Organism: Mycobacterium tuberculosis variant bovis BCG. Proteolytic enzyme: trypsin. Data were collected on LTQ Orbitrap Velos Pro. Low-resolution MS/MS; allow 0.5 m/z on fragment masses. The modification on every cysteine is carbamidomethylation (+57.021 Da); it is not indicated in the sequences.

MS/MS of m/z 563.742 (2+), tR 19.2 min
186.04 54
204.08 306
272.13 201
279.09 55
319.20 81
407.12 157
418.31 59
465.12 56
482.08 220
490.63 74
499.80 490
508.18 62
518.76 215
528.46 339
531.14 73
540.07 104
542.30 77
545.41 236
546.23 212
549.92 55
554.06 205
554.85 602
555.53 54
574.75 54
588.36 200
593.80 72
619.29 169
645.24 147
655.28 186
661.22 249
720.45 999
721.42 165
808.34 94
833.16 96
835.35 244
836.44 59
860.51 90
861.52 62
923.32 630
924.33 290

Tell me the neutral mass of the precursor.
In daltons, 1125.469, from (m/z − 1.00728) × 2.

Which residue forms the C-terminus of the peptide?
It is lysine (K).

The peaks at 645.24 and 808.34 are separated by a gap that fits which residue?
Between the peaks lies a gap of 163.10, matching tyrosine (Y), for which the residue mass is 163.06.

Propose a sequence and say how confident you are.
AGYDTHYDGK - 0.99

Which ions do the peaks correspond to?
186.04 y2-H2O, 204.08 y2, 319.20 y3, 407.12 b4, 418.31 y7²⁺, 465.12 y4-NH3, 482.08 y4, 499.80 y8²⁺, 508.18 b5, 528.46 y9²⁺, 554.85 parent-H2O²⁺, 619.29 y5, 645.24 b6, 720.45 y6, 721.42 y6 M+1, 808.34 b7, 835.35 y7, 836.44 y7 M+1, 923.32 b8, 924.33 b8 M+1

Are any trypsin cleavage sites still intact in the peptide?
None present.

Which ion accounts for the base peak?
The ion observed at m/z 720.45 is y6. It represents the last 6 residues (THYDGK), charge 1+.

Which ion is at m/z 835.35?
At m/z 835.35: y7, corresponding to the last 7 residues (DTHYDGK), charge 1+.

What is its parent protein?
Hydrolase (CAB90_03452, A0A2I7WBI0), residues 108 to 117 (shared; other genes: 1).